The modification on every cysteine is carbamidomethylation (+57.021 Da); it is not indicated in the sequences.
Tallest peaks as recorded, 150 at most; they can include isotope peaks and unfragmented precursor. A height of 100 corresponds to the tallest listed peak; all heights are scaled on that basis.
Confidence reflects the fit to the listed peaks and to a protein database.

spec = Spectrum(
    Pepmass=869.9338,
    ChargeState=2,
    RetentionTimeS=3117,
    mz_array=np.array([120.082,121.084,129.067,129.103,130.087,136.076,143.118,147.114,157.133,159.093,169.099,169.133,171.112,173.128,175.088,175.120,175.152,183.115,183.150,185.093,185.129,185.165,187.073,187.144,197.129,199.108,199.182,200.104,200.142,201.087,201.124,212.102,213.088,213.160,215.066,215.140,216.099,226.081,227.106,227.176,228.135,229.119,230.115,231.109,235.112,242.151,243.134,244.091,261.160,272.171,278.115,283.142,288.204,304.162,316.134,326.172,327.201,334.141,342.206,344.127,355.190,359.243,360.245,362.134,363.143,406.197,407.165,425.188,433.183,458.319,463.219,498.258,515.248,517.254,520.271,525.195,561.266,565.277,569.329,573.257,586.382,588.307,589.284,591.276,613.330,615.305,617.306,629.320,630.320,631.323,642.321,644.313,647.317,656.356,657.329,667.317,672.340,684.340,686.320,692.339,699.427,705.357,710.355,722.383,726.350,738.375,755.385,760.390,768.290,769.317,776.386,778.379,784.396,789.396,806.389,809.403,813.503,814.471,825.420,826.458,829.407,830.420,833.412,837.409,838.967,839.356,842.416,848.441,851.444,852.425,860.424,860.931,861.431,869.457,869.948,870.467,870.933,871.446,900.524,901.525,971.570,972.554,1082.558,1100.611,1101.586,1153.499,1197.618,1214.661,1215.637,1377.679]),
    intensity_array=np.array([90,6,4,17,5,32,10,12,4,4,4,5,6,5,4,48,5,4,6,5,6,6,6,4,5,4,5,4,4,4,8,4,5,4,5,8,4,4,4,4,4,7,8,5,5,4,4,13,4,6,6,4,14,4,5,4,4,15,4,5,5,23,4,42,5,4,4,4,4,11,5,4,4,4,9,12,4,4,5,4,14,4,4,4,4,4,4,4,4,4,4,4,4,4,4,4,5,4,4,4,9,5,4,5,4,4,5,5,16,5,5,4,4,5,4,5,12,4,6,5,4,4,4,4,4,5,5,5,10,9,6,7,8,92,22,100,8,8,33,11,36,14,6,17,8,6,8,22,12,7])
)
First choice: (fo)-GEFYNEASNLQVAIR
P(correct): 85%
Competing matches: something unlisted (confidence 15%)
PTMs: formylation on the N-terminus
Theoretical neutral mass: 1737.8322 Da
Precursor mass error: +12.0 ppm
Cleavages seen: 12 of 14
From protein: NADH dehydrogenase [ubiquinone] flavoprotein 1, mitochondrial (NDUFV1, P49821)
Position in protein: 160-174
Order taken from the database: G1-E2, N9-L10
Interpreted peaks:
175.120 → y1
288.204 → y2
359.243 → y3
458.319 → y4
813.503 → y7
900.524 → y8
971.570 → y9
1100.611 → y10
1214.661 → y11
215.066 → b2
362.134 → b3
525.195 → b4
768.290 → b6
1153.499 → b10
1197.618 → y11-NH3
344.127 → b3-H2O
187.073 → a2
334.141 → a3
861.431 → p-NH3 2+
143.118 → VA-CO internal
157.133 → AI-CO internal
171.112 → VA internal
185.129 → AI internal
200.142 → NL-CO internal
201.087 → EA internal
228.135 → NL internal
242.151 → LQ internal
278.115 → YN internal
120.082 → F immonium
136.076 → Y immonium
121.084 → F immonium iso1
360.245 → y3 iso1
901.525 → y8 iso1

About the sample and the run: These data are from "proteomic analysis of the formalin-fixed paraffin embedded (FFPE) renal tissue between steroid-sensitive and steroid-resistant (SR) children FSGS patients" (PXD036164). Organism: Homo sapiens. The proteins had been digested by trypsin. MS instrument: Q Exactive HF | fragmentation: HCD.